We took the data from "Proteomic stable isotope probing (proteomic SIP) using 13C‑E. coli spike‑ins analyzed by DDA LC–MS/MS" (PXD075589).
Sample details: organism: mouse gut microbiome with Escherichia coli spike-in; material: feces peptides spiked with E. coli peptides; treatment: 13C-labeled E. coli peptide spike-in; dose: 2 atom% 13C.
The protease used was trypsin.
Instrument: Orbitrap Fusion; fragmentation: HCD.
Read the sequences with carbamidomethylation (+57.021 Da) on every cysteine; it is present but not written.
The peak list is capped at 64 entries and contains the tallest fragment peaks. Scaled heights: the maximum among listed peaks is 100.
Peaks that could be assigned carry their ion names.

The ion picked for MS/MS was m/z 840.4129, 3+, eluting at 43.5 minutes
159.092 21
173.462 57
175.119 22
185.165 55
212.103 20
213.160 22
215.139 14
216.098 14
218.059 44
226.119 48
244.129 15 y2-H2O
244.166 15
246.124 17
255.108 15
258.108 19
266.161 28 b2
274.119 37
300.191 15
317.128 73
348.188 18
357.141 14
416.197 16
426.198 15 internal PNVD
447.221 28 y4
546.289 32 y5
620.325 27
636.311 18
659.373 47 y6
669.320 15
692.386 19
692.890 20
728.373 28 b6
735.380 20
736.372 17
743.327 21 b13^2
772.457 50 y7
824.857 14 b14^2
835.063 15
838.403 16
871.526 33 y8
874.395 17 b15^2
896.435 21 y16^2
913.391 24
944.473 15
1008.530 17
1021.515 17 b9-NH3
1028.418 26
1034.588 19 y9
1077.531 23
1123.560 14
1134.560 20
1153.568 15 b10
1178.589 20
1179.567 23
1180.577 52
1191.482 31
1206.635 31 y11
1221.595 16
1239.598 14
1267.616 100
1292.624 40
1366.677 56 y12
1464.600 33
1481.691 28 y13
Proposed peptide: HKPTYTPNVDCGDYVIIVNADK
Probability correct: 99%
Mods: only the fixed ones
Formula: C111H171N29O36S
Precursor mass error: +0.3 ppm
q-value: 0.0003
Observed mass: 2518.217 Da